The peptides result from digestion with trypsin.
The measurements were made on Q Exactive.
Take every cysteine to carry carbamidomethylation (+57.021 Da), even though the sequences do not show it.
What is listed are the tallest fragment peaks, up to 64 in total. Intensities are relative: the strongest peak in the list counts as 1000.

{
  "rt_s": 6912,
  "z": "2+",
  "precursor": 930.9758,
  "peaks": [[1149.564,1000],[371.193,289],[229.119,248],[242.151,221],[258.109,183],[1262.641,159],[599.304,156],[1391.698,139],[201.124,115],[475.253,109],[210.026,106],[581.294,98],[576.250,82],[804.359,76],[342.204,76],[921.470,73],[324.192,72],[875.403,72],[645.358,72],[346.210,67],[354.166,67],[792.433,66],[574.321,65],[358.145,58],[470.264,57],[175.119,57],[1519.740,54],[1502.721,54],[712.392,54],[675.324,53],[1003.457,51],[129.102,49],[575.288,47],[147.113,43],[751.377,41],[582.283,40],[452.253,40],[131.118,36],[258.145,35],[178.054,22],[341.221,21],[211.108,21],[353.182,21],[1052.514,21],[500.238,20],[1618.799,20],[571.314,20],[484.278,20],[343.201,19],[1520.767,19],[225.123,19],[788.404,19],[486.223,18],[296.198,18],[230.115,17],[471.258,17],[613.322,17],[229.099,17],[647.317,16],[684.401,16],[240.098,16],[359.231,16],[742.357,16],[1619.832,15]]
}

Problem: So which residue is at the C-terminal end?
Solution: Lysine (K)

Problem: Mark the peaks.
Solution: y1-H2O (129.102), y1 (147.113), a2 (201.124), b2-H2O (211.108), b2 (229.119), QE-CO internal (230.115), QE-H2O internal (240.098), IQ internal (242.151), QE internal (258.109), y2-NH3 (258.145), b3-H2O (324.192), VIQ internal (341.221), b3 (342.204), y3 (346.210), IQE-H2O internal (353.182), PME internal (358.145), IQE internal (371.193), b4-H2O (452.253), b4 (470.264), y4 (475.253), IQEL internal (484.278), a5 (571.314), y5 (574.321), y10++ (575.288), PMEFA internal (576.250), b5-H2O (581.294), b5-NH3 (582.283), b5 (599.304), y6 (645.358), PMEFAV internal (675.324), b6 (712.392), y13-H2O++ (751.377), y7 (792.433), y8 (921.470), y9 (1052.514), y10 (1149.564), y11 (1262.641), y12 (1391.698), y13-NH3 (1502.721), y13 (1519.740)

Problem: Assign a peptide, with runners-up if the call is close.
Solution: EVIQELPMEFAVEAQK
Estimated confidence: very high

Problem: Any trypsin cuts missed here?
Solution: Zero missed sites.

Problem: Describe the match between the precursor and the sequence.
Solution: Calc. m/z 930.9742, error +1.7 ppm.

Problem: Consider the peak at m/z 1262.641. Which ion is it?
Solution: Ion: y11. m/z: 1262.641. Corresponds to the last 11 residues (LPMEFAVEAQK), charge 1+.